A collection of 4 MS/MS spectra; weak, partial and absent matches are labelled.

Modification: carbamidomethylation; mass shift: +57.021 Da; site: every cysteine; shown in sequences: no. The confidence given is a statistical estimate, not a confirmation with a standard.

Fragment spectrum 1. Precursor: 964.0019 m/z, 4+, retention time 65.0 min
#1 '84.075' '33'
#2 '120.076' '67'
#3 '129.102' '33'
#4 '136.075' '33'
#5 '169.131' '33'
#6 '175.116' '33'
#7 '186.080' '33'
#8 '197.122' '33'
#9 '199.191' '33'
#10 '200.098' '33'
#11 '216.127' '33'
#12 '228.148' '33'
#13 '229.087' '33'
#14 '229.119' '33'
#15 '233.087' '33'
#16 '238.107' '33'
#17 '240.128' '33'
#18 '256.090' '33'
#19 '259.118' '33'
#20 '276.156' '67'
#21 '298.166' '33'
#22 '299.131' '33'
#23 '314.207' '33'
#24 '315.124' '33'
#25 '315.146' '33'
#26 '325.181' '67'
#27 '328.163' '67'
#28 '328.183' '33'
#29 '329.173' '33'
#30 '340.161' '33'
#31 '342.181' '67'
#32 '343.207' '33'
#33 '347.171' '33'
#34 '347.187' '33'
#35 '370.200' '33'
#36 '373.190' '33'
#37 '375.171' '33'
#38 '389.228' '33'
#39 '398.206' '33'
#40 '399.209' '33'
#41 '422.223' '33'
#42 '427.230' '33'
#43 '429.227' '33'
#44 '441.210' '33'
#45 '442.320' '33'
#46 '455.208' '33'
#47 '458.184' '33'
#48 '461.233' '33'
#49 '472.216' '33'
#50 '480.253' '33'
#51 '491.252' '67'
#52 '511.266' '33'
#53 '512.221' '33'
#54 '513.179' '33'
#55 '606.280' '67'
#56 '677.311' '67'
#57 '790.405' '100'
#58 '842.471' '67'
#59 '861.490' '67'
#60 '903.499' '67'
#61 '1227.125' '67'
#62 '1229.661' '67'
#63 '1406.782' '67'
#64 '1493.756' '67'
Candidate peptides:
* FGVSATPTVVAGAAVAGGATAESEEKTEFNVILADSGAEK via the M+1 peak - 60%
Matched peaks:
#1 '84.075' '33' [unassigned]
#2 '120.076' '67' [unassigned]
#3 '129.102' '33' [y1-H2O]
#4 '136.075' '33' [unassigned]
#5 '169.131' '33' [unassigned]
#6 '175.116' '33' [unassigned]
#7 '186.080' '33' [unassigned]
#8 '197.122' '33' [unassigned]
#9 '199.191' '33' [unassigned]
#10 '200.098' '33' [unassigned]
#11 '216.127' '33' [unassigned]
#12 '228.148' '33' [unassigned]
#13 '229.087' '33' [unassigned]
#14 '229.119' '33' [unassigned]
#15 '233.087' '33' [unassigned]
#16 '238.107' '33' [unassigned]
#17 '240.128' '33' [unassigned]
#18 '256.090' '33' [unassigned]
#19 '259.118' '33' [unassigned]
#20 '276.156' '67' [y2]
#21 '298.166' '33' [unassigned]
#22 '299.131' '33' [unassigned]
#23 '314.207' '33' [unassigned]
#24 '315.124' '33' [unassigned]
#25 '315.146' '33' [unassigned]
#26 '325.181' '67' [unassigned]
#27 '328.163' '67' [unassigned]
#28 '328.183' '33' [unassigned]
#29 '329.173' '33' [unassigned]
#30 '340.161' '33' [unassigned]
#31 '342.181' '67' [unassigned]
#32 '343.207' '33' [unassigned]
#33 '347.171' '33' [unassigned]
#34 '347.187' '33' [y3]
#35 '370.200' '33' [unassigned]
#36 '373.190' '33' [b4-H2O]
#37 '375.171' '33' [unassigned]
#38 '389.228' '33' [unassigned]
#39 '398.206' '33' [unassigned]
#40 '399.209' '33' [unassigned]
#41 '422.223' '33' [unassigned]
#42 '427.230' '33' [unassigned]
#43 '429.227' '33' [unassigned]
#44 '441.210' '33' [unassigned]
#45 '442.320' '33' [unassigned]
#46 '455.208' '33' [unassigned]
#47 '458.184' '33' [unassigned]
#48 '461.233' '33' [unassigned]
#49 '472.216' '33' [unassigned]
#50 '480.253' '33' [unassigned]
#51 '491.252' '67' [y5]
#52 '511.266' '33' [unassigned]
#53 '512.221' '33' [unassigned]
#54 '513.179' '33' [unassigned]
#55 '606.280' '67' [y6]
#56 '677.311' '67' [y7]
#57 '790.405' '100' [y8]
#58 '842.471' '67' [unassigned]
#59 '861.490' '67' [unassigned]
#60 '903.499' '67' [y9]
#61 '1227.125' '67' [unassigned]
#62 '1229.661' '67' [b14]
#63 '1406.782' '67' [unassigned]
#64 '1493.756' '67' [y14]

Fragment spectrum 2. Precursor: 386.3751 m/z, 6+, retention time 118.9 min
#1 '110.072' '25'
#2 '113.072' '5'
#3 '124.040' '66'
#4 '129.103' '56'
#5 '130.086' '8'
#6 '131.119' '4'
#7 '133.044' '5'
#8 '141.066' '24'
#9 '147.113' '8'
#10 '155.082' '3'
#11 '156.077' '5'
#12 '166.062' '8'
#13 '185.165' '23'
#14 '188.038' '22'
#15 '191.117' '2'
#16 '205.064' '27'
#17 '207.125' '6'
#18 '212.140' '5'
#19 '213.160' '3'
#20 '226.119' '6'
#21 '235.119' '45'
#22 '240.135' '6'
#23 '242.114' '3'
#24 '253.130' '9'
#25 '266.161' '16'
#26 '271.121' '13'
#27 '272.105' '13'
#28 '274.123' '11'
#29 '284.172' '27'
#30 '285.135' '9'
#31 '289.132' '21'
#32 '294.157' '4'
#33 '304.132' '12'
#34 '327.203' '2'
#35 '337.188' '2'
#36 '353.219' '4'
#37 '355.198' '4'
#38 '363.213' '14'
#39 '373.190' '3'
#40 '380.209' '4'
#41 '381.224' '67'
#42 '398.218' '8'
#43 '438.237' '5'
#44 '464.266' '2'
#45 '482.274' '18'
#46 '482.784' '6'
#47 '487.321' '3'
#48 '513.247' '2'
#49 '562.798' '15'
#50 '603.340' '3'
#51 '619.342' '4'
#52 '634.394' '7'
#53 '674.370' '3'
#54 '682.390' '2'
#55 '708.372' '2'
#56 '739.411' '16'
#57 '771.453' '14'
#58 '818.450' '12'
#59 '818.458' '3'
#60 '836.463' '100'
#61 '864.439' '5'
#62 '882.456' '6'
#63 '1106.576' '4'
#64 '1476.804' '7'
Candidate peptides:
* KEEVERGM(ox)VLCKPGSITPHK via the M+2 peak - 90%
Modifications: oxidation on M8
Bonds covered: 10 of 19
From protein: Elongation factor Tu (tuf, P56003)
Species: Helicobacter pylori
Matched peaks:
#1 '110.072' '25' [imm(H)]
#2 '113.072' '5' [unassigned]
#3 '124.040' '66' [unassigned]
#4 '129.103' '56' [y1-H2O]
#5 '130.086' '8' [y1-NH3]
#6 '131.119' '4' [unassigned]
#7 '133.044' '5' [imm(C(cam))]
#8 '141.066' '24' [unassigned]
#9 '147.113' '8' [y1]
#10 '155.082' '3' [internal PG]
#11 '156.077' '5' [unassigned]
#12 '166.062' '8' [unassigned]
#13 '185.165' '23' [internal VL-CO]
#14 '188.038' '22' [unassigned]
#15 '191.117' '2' [y3^2]
#16 '205.064' '27' [internal GM(ox)]
#17 '207.125' '6' [unassigned]
#18 '212.140' '5' [unassigned]
#19 '213.160' '3' [internal VL]
#20 '226.119' '6' [unassigned]
#21 '235.119' '45' [b4-NH3^2]
#22 '240.135' '6' [b2-H2O]
#23 '242.114' '3' [internal PGS]
#24 '253.130' '9' [unassigned]
#25 '266.161' '16' [y2-H2O]
#26 '271.121' '13' [unassigned]
#27 '272.105' '13' [unassigned]
#28 '274.123' '11' [internal LC]
#29 '284.172' '27' [y2]
#30 '285.135' '9' [unassigned]
#31 '289.132' '21' [internal CK]
#32 '294.157' '4' [unassigned]
#33 '304.132' '12' [internal GM(ox)V]
#34 '327.203' '2' [unassigned]
#35 '337.188' '2' [unassigned]
#36 '353.219' '4' [unassigned]
#37 '355.198' '4' [internal PGSI]
#38 '363.213' '14' [y3-H2O]
#39 '373.190' '3' [internal VLC]
#40 '380.209' '4' [unassigned]
#41 '381.224' '67' [y3]
#42 '398.218' '8' [unassigned]
#43 '438.237' '5' [unassigned]
#44 '464.266' '2' [y4-H2O]
#45 '482.274' '18' [y4]
#46 '482.784' '6' [y9^2]
#47 '487.321' '3' [unassigned]
#48 '513.247' '2' [unassigned]
#49 '562.798' '15' [y10^2]
#50 '603.340' '3' [unassigned]
#51 '619.342' '4' [y11^2]
#52 '634.394' '7' [unassigned]
#53 '674.370' '3' [unassigned]
#54 '682.390' '2' [y6]
#55 '708.372' '2' [unassigned]
#56 '739.411' '16' [y7]
#57 '771.453' '14' [unassigned]
#58 '818.450' '12' [y8-H2O]
#59 '818.458' '3' [unassigned]
#60 '836.463' '100' [y8]
#61 '864.439' '5' [unassigned]
#62 '882.456' '6' [unassigned]
#63 '1106.576' '4' [y10-H2O]
#64 '1476.804' '7' [y14-CH4SO]

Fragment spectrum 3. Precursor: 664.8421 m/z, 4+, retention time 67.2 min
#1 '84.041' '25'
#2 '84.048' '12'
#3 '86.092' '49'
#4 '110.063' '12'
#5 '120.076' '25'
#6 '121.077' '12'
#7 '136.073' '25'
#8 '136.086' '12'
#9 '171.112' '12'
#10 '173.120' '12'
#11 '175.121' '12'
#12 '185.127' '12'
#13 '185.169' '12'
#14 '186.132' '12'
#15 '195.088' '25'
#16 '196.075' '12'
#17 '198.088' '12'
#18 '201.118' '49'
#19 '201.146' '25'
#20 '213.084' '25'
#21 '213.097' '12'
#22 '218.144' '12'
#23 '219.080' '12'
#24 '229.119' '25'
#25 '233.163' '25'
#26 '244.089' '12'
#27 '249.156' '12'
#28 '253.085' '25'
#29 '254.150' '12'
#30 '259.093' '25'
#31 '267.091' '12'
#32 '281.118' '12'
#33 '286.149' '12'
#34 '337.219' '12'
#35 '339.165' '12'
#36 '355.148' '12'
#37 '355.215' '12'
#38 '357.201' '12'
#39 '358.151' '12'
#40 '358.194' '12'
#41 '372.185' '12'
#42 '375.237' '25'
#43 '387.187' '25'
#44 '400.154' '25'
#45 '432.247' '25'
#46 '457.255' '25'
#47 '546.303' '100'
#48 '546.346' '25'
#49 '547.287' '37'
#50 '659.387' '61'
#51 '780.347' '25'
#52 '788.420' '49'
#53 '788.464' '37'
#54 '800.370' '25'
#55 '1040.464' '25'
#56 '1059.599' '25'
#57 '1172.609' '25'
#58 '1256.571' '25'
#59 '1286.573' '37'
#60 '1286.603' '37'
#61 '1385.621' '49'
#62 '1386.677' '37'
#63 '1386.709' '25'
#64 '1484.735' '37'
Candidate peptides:
* DIEEIEAHAYDVVLN(deam)GVELGGGSIR - 55%
* DLEEIEAHAYDVVLNGVELGGGSIR via the M+1 peak - 15%
* DLEEIEAHAYDVVLN(deam)GVELGGGSIR - 15%
Matched peaks for the first candidate:
#1 '84.041' '25' [unassigned]
#2 '84.048' '12' [unassigned]
#3 '86.092' '49' [unassigned]
#4 '110.063' '12' [unassigned]
#5 '120.076' '25' [unassigned]
#6 '121.077' '12' [unassigned]
#7 '136.073' '25' [imm(Y)]
#8 '136.086' '12' [unassigned]
#9 '171.112' '12' [unassigned]
#10 '173.120' '12' [unassigned]
#11 '175.121' '12' [y1]
#12 '185.127' '12' [unassigned]
#13 '185.169' '12' [unassigned]
#14 '186.132' '12' [unassigned]
#15 '195.088' '25' [unassigned]
#16 '196.075' '12' [unassigned]
#17 '198.088' '12' [unassigned]
#18 '201.118' '49' [unassigned]
#19 '201.146' '25' [unassigned]
#20 '213.084' '25' [unassigned]
#21 '213.097' '12' [unassigned]
#22 '218.144' '12' [unassigned]
#23 '219.080' '12' [unassigned]
#24 '229.119' '25' [b2]
#25 '233.163' '25' [unassigned]
#26 '244.089' '12' [unassigned]
#27 '249.156' '12' [unassigned]
#28 '253.085' '25' [unassigned]
#29 '254.150' '12' [unassigned]
#30 '259.093' '25' [unassigned]
#31 '267.091' '12' [unassigned]
#32 '281.118' '12' [unassigned]
#33 '286.149' '12' [unassigned]
#34 '337.219' '12' [unassigned]
#35 '339.165' '12' [unassigned]
#36 '355.148' '12' [unassigned]
#37 '355.215' '12' [unassigned]
#38 '357.201' '12' [unassigned]
#39 '358.151' '12' [unassigned]
#40 '358.194' '12' [unassigned]
#41 '372.185' '12' [unassigned]
#42 '375.237' '25' [y3]
#43 '387.187' '25' [unassigned]
#44 '400.154' '25' [unassigned]
#45 '432.247' '25' [unassigned]
#46 '457.255' '25' [unassigned]
#47 '546.303' '100' [y6]
#48 '546.346' '25' [unassigned]
#49 '547.287' '37' [unassigned]
#50 '659.387' '61' [y7]
#51 '780.347' '25' [unassigned]
#52 '788.420' '49' [y8]
#53 '788.464' '37' [unassigned]
#54 '800.370' '25' [b7]
#55 '1040.464' '25' [unassigned]
#56 '1059.599' '25' [unassigned]
#57 '1172.609' '25' [y12]
#58 '1256.571' '25' [unassigned]
#59 '1286.573' '37' [b11]
#60 '1286.603' '37' [unassigned]
#61 '1385.621' '49' [b12]
#62 '1386.677' '37' [unassigned]
#63 '1386.709' '25' [unassigned]
#64 '1484.735' '37' [unassigned]

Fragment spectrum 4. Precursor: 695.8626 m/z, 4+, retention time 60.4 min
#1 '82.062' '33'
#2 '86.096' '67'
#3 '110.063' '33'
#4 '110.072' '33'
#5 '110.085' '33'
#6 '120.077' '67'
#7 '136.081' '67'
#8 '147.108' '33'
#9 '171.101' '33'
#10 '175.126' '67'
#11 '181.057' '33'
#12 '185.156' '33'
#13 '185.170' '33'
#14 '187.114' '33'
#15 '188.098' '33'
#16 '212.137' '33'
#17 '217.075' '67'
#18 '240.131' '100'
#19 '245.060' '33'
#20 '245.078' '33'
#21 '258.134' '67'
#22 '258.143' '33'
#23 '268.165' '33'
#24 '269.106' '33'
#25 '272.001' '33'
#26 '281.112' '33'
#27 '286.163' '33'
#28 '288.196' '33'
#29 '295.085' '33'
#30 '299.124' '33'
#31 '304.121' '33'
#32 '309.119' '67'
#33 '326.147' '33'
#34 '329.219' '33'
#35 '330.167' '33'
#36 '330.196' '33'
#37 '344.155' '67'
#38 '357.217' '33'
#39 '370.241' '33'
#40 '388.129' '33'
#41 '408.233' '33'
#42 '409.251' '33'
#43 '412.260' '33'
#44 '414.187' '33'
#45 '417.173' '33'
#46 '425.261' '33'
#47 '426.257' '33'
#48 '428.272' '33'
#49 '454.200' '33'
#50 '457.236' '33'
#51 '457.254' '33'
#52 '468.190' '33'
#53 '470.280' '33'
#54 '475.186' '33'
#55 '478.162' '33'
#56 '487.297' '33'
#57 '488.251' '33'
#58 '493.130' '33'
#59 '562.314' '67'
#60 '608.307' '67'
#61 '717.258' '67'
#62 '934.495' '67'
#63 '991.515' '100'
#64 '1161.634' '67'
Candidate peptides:
* ASVVVIIDEVDSNNYGLGGESVHHLR via the M+1 peak - 65%
Matched peaks:
#1 '82.062' '33' [unassigned]
#2 '86.096' '67' [imm(L/I)]
#3 '110.063' '33' [unassigned]
#4 '110.072' '33' [imm(H)]
#5 '110.085' '33' [unassigned]
#6 '120.077' '67' [unassigned]
#7 '136.081' '67' [unassigned]
#8 '147.108' '33' [unassigned]
#9 '171.101' '33' [unassigned]
#10 '175.126' '67' [unassigned]
#11 '181.057' '33' [unassigned]
#12 '185.156' '33' [unassigned]
#13 '185.170' '33' [unassigned]
#14 '187.114' '33' [unassigned]
#15 '188.098' '33' [unassigned]
#16 '212.137' '33' [unassigned]
#17 '217.075' '67' [unassigned]
#18 '240.131' '100' [b3-H2O]
#19 '245.060' '33' [unassigned]
#20 '245.078' '33' [unassigned]
#21 '258.134' '67' [unassigned]
#22 '258.143' '33' [b3]
#23 '268.165' '33' [unassigned]
#24 '269.106' '33' [unassigned]
#25 '272.001' '33' [unassigned]
#26 '281.112' '33' [unassigned]
#27 '286.163' '33' [unassigned]
#28 '288.196' '33' [unassigned]
#29 '295.085' '33' [unassigned]
#30 '299.124' '33' [unassigned]
#31 '304.121' '33' [unassigned]
#32 '309.119' '67' [unassigned]
#33 '326.147' '33' [unassigned]
#34 '329.219' '33' [a4]
#35 '330.167' '33' [unassigned]
#36 '330.196' '33' [unassigned]
#37 '344.155' '67' [unassigned]
#38 '357.217' '33' [b4]
#39 '370.241' '33' [unassigned]
#40 '388.129' '33' [unassigned]
#41 '408.233' '33' [y3-NH3]
#42 '409.251' '33' [unassigned]
#43 '412.260' '33' [unassigned]
#44 '414.187' '33' [unassigned]
#45 '417.173' '33' [unassigned]
#46 '425.261' '33' [y3]
#47 '426.257' '33' [unassigned]
#48 '428.272' '33' [unassigned]
#49 '454.200' '33' [unassigned]
#50 '457.236' '33' [internal IDEV]
#51 '457.254' '33' [unassigned]
#52 '468.190' '33' [unassigned]
#53 '470.280' '33' [unassigned]
#54 '475.186' '33' [unassigned]
#55 '478.162' '33' [unassigned]
#56 '487.297' '33' [unassigned]
#57 '488.251' '33' [unassigned]
#58 '493.130' '33' [unassigned]
#59 '562.314' '67' [y4]
#60 '608.307' '67' [unassigned]
#61 '717.258' '67' [unassigned]
#62 '934.495' '67' [y8]
#63 '991.515' '100' [y9]
#64 '1161.634' '67' [y11]

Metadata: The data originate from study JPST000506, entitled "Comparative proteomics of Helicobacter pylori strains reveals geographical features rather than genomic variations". Protease used: trypsin.